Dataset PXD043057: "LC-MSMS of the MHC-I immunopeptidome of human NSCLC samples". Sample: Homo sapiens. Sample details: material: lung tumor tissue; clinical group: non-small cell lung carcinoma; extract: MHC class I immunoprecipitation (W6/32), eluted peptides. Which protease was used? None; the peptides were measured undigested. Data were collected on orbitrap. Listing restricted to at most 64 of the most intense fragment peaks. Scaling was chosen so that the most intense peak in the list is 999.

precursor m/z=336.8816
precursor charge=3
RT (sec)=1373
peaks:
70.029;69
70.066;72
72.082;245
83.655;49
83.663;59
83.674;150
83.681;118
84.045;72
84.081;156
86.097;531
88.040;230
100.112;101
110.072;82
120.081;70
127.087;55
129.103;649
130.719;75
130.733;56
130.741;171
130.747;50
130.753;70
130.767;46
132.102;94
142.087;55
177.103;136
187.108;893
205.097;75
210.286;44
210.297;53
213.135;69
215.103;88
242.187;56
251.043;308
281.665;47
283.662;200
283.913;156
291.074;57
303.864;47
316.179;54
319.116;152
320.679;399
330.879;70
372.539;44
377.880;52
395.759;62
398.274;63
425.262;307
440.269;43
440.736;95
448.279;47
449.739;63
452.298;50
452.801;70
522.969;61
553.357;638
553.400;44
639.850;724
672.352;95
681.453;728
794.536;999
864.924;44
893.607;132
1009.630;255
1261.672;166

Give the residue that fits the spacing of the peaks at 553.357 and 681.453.
Measured gap 128.096 versus residue mass 128.095: a match to lysine (K).

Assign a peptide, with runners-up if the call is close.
{"DVIKKHRI": 0.99}

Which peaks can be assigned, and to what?
y1 = 132.102, y3 = 425.262, y3++ = 213.135, y4 = 553.357, y5 = 681.453, y6 = 794.536, y7 = 893.607, b2 = 215.103, a1 = 88.040, a2 = 187.108, precursor-H2O+++ = 330.879, internal IK = 242.187, imm V = 72.082, imm K-NH3 = 84.081, imm L/I = 86.097, imm H = 110.072